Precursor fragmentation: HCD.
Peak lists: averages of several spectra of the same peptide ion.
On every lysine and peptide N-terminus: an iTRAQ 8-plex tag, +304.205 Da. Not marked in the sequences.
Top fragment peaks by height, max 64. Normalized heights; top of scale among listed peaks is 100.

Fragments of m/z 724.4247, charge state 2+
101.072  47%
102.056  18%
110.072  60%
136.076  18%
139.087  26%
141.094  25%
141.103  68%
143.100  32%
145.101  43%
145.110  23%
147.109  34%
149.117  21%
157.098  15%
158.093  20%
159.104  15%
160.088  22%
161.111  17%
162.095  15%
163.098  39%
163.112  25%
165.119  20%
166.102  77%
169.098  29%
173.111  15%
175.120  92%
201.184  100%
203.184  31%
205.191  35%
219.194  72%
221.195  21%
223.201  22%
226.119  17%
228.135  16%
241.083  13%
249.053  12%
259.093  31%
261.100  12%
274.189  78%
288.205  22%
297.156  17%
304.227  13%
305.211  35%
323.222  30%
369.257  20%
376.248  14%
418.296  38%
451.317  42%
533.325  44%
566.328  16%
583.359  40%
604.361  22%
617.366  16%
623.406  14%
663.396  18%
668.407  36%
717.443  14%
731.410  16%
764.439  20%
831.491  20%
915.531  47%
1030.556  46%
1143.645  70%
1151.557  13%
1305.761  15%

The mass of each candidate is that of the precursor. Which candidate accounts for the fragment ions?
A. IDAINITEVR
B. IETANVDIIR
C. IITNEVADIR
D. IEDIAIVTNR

The peptide is IDAINITEVR (A). b and y ions matched in the spectrum: 11 for A, 4 for B, 4 for C and 3 for D.

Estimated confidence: high, 99%
Peaks accounted for: immonium E = 102.06, y1-NH3+ = 158.09, y1+ = 175.12, y2+ = 274.19, intact tag = 305.21, b1+ = 418.30, b2+ = 533.33, b3+ = 604.36, y5+ = 617.37, b4+ = 717.44, y6+ = 731.41, b5+ = 831.49, y8+ = 915.53, y9+ = 1030.56